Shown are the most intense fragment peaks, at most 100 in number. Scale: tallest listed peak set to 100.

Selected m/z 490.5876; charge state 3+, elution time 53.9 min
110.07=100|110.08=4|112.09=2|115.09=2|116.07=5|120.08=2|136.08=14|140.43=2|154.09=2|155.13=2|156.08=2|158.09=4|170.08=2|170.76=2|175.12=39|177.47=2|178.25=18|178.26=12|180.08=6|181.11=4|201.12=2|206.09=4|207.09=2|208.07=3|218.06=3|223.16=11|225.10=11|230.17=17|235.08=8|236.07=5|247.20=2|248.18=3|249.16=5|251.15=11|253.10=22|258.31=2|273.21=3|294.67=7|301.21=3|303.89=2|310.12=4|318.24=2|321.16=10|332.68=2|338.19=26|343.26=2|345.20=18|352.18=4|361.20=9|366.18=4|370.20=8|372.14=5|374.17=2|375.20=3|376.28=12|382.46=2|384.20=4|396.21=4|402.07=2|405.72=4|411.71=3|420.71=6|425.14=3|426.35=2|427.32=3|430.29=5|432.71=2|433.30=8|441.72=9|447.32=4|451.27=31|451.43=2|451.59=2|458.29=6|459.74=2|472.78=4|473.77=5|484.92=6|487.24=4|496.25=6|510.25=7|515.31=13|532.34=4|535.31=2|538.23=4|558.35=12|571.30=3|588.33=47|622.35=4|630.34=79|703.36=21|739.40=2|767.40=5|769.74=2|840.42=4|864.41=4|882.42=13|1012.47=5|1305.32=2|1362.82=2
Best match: (+229.16)-DIGDHDHIYR
Certainty: 99%
Modifications: a TMT 6/10/11-plex tag on the N-terminus
Formula: C61[13C]4H97N18[15N]O20
Explained intensity: 70%
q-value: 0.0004
Order not shown by the fragments: none
Peak annotations:
175.12 → y1
338.19 → y2
451.27 → y3
588.33 → y4
294.67 → y4++
703.36 → y5
352.18 → y5++
840.42 → y6
420.71 → y6++
1012.47 → y8
345.20 → b1
458.29 → b2
515.31 → b3
630.34 → b4
767.40 → b5
384.20 → b5++
882.42 → b6
441.72 → b6++
510.25 → b7++
158.09 → y1-NH3
321.16 → y2-NH3
571.30 → y4-NH3
411.71 → y6-H2O++
375.20 → b5-H2O++
864.41 → b6-H2O
432.71 → b6-H2O++
430.29 → a2
739.40 → a5
223.16 → HI-CO internal
225.10 → DH-CO internal
251.15 → HI internal
253.10 → DH internal
310.12 → GDH internal
366.18 → DHI internal
425.14 → GDHD internal
110.07 → imm. H
112.09 → imm. R-NH3
136.08 → imm. Y
230.17 → intact tag

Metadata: This one is from Desulfitobacterium hafniense DCB-2. Experimental condition: strain: DCB-2; material: cells; extract: OFF-Gel peptide fraction; fraction: 04. Digestion enzyme: trypsin. Run on Orbitrap Fusion Lumos, fragmented with HCD.